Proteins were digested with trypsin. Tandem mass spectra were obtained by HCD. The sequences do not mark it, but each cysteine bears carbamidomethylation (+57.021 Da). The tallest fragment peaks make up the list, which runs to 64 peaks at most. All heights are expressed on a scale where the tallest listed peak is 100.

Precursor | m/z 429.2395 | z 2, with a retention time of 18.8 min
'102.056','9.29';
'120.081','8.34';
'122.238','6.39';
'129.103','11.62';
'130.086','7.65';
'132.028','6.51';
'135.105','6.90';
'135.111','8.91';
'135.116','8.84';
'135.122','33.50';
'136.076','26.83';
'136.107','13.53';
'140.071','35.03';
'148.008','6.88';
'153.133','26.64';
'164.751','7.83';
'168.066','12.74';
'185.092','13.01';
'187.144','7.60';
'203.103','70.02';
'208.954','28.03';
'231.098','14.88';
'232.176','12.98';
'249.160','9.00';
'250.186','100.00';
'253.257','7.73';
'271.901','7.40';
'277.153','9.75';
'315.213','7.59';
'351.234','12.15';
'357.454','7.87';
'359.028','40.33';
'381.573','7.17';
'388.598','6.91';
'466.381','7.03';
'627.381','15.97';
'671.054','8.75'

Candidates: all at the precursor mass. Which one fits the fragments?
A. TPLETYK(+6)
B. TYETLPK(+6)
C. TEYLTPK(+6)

Option C. Matched b and y ions stand at 1 for A, 2 for B and 5 for C.

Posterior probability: 98%
Labelled peaks: 153.13 (y1 +K(+6)); 250.19 (y2 +P); 351.23 (y3 +T); 627.38 (y5 +YL); 231.10 (b2 +TE); 135.12 (y1-H2O); 136.11 (y1-NH3); 232.18 (y2-H2O); 203.10 (a2); 249.16 (internal YL-CO); 277.15 (internal YL); 102.06 (imm E); 136.08 (imm Y)